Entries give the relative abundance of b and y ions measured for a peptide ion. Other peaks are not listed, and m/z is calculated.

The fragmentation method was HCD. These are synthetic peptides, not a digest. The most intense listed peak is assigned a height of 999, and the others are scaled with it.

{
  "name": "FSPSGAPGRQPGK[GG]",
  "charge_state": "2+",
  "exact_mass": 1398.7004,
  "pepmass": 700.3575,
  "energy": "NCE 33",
  "moz": [235.108, 261.156, 415.230, 427.236, 534.781, 547.251, 583.307, 626.823, 699.390, 756.411, 853.464, 924.501, 981.522, 985.485, 1068.554, 1139.559, 1165.607],
  "intensity": [30, 40, 110, 120, 20, 50, 470, 50, 20, 40, 999, 60, 190, 30, 170, 10, 130],
  "label": ["b2", "y1", "y3", "y7^2", "y10^2", "b6", "y11^2", "y12^2", "y5", "y6", "y7", "y8", "y9", "b10", "y10", "b12", "y11"]
}

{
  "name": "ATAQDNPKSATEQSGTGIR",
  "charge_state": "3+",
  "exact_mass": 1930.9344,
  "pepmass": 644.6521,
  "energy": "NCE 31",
  "moz": [173.092, 175.119, 244.129, 288.203, 345.224, 359.696, 372.188, 446.272, 457.222, 474.741, 487.215, 503.294, 543.265, 590.326, 666.349, 718.384, 723.371, 780.884, 826.405, 844.914, 847.427, 880.432, 913.437, 930.956, 948.474, 984.474, 1019.512, 1106.544, 1214.565, 1445.734],
  "intensity": [190, 50, 10, 10, 60, 20, 60, 40, 20, 10, 110, 220, 20, 420, 40, 340, 999, 220, 30, 30, 170, 100, 30, 10, 160, 20, 80, 180, 20, 10],
  "label": ["b2", "y1", "b3", "y2", "y3", "y7^2", "b4", "y4", "b9^2", "y9^2", "b5", "y5", "b11^2", "y6", "y13^2", "y7", "y14^2", "y15^2", "b8", "y16^2", "y8", "y17^2", "b9", "y18^2", "y9", "b10", "y10", "y11", "b12", "y14"]
}

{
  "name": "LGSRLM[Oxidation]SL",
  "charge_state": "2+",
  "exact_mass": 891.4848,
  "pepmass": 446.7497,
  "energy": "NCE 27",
  "moz": [132.102, 171.113, 219.134, 337.686, 366.169, 381.202, 414.246, 527.330, 635.354, 674.365, 722.387, 761.397, 779.408],
  "intensity": [130, 130, 280, 80, 30, 90, 70, 60, 20, 350, 280, 300, 999],
  "label": ["y1", "b2", "y2", "b6^2", "y3", "b7^2", "b4", "b5", "y5", "b6", "y6", "b7", "y7"]
}

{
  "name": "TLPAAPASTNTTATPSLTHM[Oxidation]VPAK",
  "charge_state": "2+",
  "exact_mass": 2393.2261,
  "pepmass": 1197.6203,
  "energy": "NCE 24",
  "moz": [315.203, 383.229, 454.266, 698.365, 970.991, 1006.510, 1090.554, 1096.582, 1197.611, 1268.667, 1298.659, 1369.714, 1940.975],
  "intensity": [30, 20, 50, 10, 130, 40, 300, 60, 999, 20, 20, 10, 40],
  "label": ["y3", "b4", "b5", "y6", "y19^2", "y20^2", "y22^2", "y10", "b13", "y12", "b14", "y13", "y19"]
}

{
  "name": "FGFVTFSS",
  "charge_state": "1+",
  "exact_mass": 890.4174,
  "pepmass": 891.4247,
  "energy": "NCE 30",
  "moz": [193.082, 205.097, 340.150, 352.166, 441.198, 451.234, 552.282, 699.350, 786.382],
  "intensity": [110, 260, 60, 999, 60, 120, 130, 50, 30],
  "label": ["y2", "b2", "y3", "b3", "y4", "b4", "b5", "b6", "b7"]
}

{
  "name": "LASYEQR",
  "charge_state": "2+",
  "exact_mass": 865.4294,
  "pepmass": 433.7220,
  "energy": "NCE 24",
  "moz": [175.119, 185.128, 272.160, 298.145, 303.178, 341.661, 377.180, 432.220, 595.283, 682.315, 753.353],
  "intensity": [20, 320, 40, 10, 80, 40, 10, 120, 130, 999, 340],
  "label": ["y1", "b2", "b3", "y4^2", "y2", "y5^2", "y6^2", "y3", "y4", "y5", "y6"]
}

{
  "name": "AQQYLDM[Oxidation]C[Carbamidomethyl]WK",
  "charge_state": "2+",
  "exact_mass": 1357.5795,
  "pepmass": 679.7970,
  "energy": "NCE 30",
  "moz": [147.113, 200.103, 328.162, 333.192, 493.223, 640.258, 755.285, 868.369, 1031.432, 1159.491],
  "intensity": [629, 999, 360, 160, 190, 440, 849, 799, 899, 559],
  "label": ["y1", "b2", "b3", "y2", "y3", "y4", "y5", "y6", "y7", "y8"]
}

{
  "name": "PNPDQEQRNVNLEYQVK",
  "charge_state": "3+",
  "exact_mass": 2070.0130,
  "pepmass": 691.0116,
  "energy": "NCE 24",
  "moz": [147.113, 212.103, 424.183, 537.303, 589.781, 646.803, 666.346, 681.284, 695.875, 703.345, 760.397, 767.866, 779.430, 824.426, 881.940, 893.473, 913.427, 930.466, 962.961, 987.487],
  "intensity": [30, 420, 10, 20, 30, 20, 20, 10, 50, 10, 20, 30, 20, 70, 30, 30, 20, 999, 10, 80],
  "label": ["y1", "b2", "b4", "y4", "b10^2", "b11^2", "y5", "b6", "y11^2", "b12^2", "y12^2", "b13^2", "y6", "y13^2", "y14^2", "y7", "b15^2", "y15^2", "b16^2", "y16^2"]
}

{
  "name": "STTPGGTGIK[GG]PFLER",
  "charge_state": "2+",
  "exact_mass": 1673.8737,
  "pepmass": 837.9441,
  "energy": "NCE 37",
  "moz": [175.119, 189.087, 304.162, 417.246, 537.309, 564.314, 587.833, 616.343, 661.367, 693.380, 903.505, 1016.589, 1073.610, 1174.658, 1231.679, 1288.701, 1385.754],
  "intensity": [210, 50, 70, 60, 10, 50, 40, 20, 999, 150, 430, 130, 400, 150, 170, 350, 430],
  "label": ["y1", "b2", "y2", "y3", "y8^2", "y4", "y9^2", "y10^2", "y5", "y12^2", "y6", "y7", "y8", "y9", "y10", "y11", "y12"]
}

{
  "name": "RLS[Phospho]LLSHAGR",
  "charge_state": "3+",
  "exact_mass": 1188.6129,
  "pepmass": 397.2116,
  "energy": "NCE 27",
  "moz": [175.119, 220.622, 232.140, 264.138, 270.192, 303.178, 320.680, 377.222, 437.191, 440.236, 444.229, 460.721, 527.268, 550.275, 640.353, 663.359],
  "intensity": [90, 659, 180, 569, 140, 999, 90, 50, 20, 589, 30, 20, 789, 70, 60, 110],
  "label": ["y1", "y4^2", "y2", "y5^2", "b2", "y3", "y6^2", "y7^2", "b3", "y4", "b7^2", "y8^2", "y5", "b4", "y6", "b5"]
}

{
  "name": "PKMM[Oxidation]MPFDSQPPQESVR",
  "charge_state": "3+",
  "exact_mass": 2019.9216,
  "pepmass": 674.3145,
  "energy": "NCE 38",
  "moz": [175.119, 226.155, 274.187, 357.195, 358.190, 361.219, 406.717, 490.262, 497.713, 504.231, 618.321, 635.271, 715.373, 812.426, 879.393, 940.485, 994.419, 1027.517],
  "intensity": [150, 80, 10, 40, 280, 100, 460, 80, 10, 60, 130, 120, 619, 999, 40, 20, 20, 20],
  "label": ["y1", "b2", "y2", "b3", "y6^2", "y3", "y7^2", "y4", "b8^2", "b4", "y5", "b5", "y6", "y7", "b7", "y8", "b8", "y9"]
}

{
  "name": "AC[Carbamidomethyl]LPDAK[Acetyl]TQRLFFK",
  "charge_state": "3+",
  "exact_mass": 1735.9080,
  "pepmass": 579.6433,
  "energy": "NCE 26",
  "moz": [147.113, 232.075, 294.181, 345.159, 590.846, 648.359, 696.885, 753.427, 833.443, 939.541],
  "intensity": [10, 210, 30, 40, 80, 30, 999, 450, 20, 10],
  "label": ["y1", "b2", "y2", "b3", "y9^2", "y10^2", "y11^2", "y12^2", "y13^2", "y7"]
}

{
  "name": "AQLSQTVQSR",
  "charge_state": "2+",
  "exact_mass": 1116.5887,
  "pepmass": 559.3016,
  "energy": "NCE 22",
  "moz": [175.119, 200.103, 262.151, 313.187, 359.696, 390.210, 400.219, 459.754, 489.278, 523.783, 528.278, 590.326, 629.325, 718.384, 728.394, 805.416, 856.452, 918.500],
  "intensity": [40, 999, 160, 410, 10, 190, 110, 230, 130, 110, 60, 270, 50, 250, 40, 819, 60, 969],
  "label": ["y1", "b2", "y2", "b3", "y6^2", "y3", "b4", "y8^2", "y4", "y9^2", "b5", "y5", "b6", "y6", "b7", "y7", "b8", "y8"]
}

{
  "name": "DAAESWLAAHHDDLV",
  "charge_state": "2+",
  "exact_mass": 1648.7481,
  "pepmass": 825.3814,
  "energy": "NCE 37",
  "moz": [118.086, 187.071, 231.170, 258.108, 387.151, 474.183, 598.283, 710.300, 732.349, 735.342, 806.379, 877.416, 990.500, 1176.580, 1263.612],
  "intensity": [10, 999, 30, 430, 140, 60, 420, 20, 40, 260, 110, 180, 140, 50, 80],
  "label": ["y1", "b2", "y2", "b3", "b4", "b5", "y5", "b13^2", "y13^2", "y6", "y7", "y8", "y9", "y10", "y11"]
}